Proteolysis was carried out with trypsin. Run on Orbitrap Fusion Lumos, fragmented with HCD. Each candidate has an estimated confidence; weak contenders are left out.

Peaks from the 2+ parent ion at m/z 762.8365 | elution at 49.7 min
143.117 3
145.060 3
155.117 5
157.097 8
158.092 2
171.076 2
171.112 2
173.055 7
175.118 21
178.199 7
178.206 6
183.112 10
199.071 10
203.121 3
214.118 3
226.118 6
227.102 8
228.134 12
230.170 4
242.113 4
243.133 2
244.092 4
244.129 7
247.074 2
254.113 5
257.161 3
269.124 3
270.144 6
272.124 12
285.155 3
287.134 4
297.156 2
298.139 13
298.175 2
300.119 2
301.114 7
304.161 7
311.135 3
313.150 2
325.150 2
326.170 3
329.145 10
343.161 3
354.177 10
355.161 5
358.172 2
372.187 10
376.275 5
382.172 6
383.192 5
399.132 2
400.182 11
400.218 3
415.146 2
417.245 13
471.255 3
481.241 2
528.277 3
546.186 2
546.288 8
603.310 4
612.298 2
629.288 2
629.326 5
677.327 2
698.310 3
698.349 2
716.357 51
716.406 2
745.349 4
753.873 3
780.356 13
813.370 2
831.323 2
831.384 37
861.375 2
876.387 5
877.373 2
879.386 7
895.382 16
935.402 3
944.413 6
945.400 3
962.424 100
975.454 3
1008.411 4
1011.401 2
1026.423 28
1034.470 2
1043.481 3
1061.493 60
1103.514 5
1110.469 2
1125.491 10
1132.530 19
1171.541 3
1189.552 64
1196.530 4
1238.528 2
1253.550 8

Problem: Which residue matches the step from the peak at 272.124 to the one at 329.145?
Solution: For a gap of 57.021, the match is glycine (G), with residue mass 57.021.

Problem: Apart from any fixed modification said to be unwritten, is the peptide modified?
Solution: Yes, the peptide is modified: oxidation on M10.

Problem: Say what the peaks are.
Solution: 175.118: y1 +R, 304.161: y2 +E, 417.245: y3 +L, 546.288: y4 +E, 780.356: y6 +SM(ox), 895.382: y7 +D, 1026.423: y8 +M, 1125.491: y9 +V, 1196.530: y10 +A, 1253.550: y11 +G, 173.055: b2 +DG, 272.124: b3 +V, 329.145: b4 +G, 400.182: b5 +A, 158.092: y1-NH3, 287.134: y2-NH3, 400.218: y3-NH3, 528.277: y4-H2O, 629.326: y5-CH4SO, 716.357: y6-CH4SO, 831.384: y7-CH4SO, 877.373: y7-H2O, 962.424: y8-CH4SO, 1008.411: y8-H2O, 1061.493: y9-CH4SO, 1132.530: y10-CH4SO, 1189.552: y11-CH4SO, 254.113: b3-H2O, 311.135: b4-H2O, 382.172: b5-H2O, 481.241: b6-H2O, 145.060: a2, 244.129: a3, 372.187: a5, 214.118: int GVG, 228.134: int VGA, 285.155: int GVGA

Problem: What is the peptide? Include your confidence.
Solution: DGVGAVMDSM(ox)ELER [very likely, 90%]; else DGVGAVM(ox)DSMELER [long shot, 10%]

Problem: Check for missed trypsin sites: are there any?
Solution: No, none.

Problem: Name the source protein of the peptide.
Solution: Elongation factor G, mitochondrial (Gfm1, Q8K0D5), residues 84 to 97.